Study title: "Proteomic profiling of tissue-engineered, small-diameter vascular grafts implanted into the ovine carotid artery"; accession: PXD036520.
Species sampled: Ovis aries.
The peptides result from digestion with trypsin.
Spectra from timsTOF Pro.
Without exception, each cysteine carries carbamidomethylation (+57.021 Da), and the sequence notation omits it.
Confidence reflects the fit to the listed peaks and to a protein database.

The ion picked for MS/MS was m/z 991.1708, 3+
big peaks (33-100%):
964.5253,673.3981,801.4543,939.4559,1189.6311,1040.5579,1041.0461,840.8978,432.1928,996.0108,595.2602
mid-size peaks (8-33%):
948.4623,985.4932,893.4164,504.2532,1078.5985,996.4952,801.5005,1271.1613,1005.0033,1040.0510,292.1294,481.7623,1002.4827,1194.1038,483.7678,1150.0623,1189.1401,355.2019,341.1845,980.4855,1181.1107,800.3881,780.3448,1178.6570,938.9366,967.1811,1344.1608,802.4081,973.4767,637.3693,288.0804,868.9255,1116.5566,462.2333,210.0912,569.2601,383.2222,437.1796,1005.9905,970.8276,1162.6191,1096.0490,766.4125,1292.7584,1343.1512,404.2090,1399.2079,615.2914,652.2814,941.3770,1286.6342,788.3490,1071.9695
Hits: {"ASCLYGQLPKFQDGDLTLYQSNAILR": 0.90}
Modifications: only the fixed ones | Bond coverage: 11 of 25
Peak identities: internal-YQ at 292.1294; b4 at 432.1928; internal-LYGQ at 462.2333; b5 at 595.2602; y11-H2O^2+ at 637.3693; b6 at 652.2814; y6 at 673.3981; b7 at 780.3448; y7 at 801.4543; b15^2+ at 840.8978; b8 at 893.4164; b17-H2O^2+ at 938.9366; b17-NH3^2+ at 939.4559; y8 at 964.5253; precursor-NH3^3+ at 985.4932; y18^2+ at 1040.0510; y18^2+ iso1 at 1040.5579; b20^2+ at 1150.0623; y10 at 1178.6570; y21^2+ at 1189.1401; b25^2+ at 1399.2079